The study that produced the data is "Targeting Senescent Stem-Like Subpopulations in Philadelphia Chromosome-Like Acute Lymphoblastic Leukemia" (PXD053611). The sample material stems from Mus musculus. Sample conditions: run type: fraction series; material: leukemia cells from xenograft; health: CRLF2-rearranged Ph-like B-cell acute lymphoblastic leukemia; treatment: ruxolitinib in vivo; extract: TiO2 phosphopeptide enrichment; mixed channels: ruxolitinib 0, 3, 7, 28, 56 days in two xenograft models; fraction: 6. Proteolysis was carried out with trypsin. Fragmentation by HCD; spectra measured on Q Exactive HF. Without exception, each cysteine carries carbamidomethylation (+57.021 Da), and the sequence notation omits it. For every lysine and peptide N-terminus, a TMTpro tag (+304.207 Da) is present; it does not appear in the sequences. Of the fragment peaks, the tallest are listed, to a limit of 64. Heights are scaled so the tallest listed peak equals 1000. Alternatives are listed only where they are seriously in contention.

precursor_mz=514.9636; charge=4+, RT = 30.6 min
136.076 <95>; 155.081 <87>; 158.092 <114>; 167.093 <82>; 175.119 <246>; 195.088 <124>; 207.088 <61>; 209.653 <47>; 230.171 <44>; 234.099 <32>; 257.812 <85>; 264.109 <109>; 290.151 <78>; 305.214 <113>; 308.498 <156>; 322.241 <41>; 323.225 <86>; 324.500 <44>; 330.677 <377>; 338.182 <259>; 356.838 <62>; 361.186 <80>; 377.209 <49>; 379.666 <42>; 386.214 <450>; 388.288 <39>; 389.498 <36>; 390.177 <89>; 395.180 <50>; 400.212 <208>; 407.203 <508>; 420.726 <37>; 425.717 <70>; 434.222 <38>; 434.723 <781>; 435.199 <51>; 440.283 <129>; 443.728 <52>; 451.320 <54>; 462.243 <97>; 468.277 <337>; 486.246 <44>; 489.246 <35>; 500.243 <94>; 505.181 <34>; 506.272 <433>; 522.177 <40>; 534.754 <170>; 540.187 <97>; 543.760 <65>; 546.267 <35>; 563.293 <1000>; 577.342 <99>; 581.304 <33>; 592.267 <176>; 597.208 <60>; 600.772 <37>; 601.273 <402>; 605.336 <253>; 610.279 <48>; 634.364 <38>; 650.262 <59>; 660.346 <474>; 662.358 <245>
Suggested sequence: YHGHS[Phospho]MSDPGVS[Phospho]YR (0.90); YHGHSMS[Phospho]DPGVS[Phospho]YR (0.10)
Modifications: phosphorylation on S5 and phosphorylation on S12; Theoretical neutral mass: 2055.8236 Da; Precursor error: +0.8 ppm; Explained intensity: 70%; Backbone bonds with an ion: 8 of 13; From protein: Pyruvate dehydrogenase E1 component subunit alpha, somatic form, mitochondrial (Pdha1, P35486); Residues: 289-302; Species: Mus musculus; Order taken from the database: S5-D8, P9-V11
Peaks accounted for, assuming the first: 136.076 (Imm-Y) | 155.081 (int PG) | 158.092 (y1-NH3) | 167.093 (int HG-CO) | 175.119 (y1) | 195.088 (int HG) | 305.214 (whole tag) | 330.677 (y6-H3PO4++) | 338.182 (y2) | 379.666 (y6++) | 400.212 (b4++) | 407.203 (y3-H3PO4) | 434.723 (b5-H3PO4++) | 440.283 (a1) | 468.277 (b1) | 500.243 (b6-H3PO4++) | 505.181 (y3) | 506.272 (y4-H3PO4) | 543.760 (b7-H3PO4++) | 563.293 (y5-H3PO4) | 577.342 (a2) | 601.273 (b8-H3PO4++) | 605.336 (b2) | 634.364 (a3) | 650.262 (b8++) | 660.346 (y6-H3PO4) | 662.358 (b3)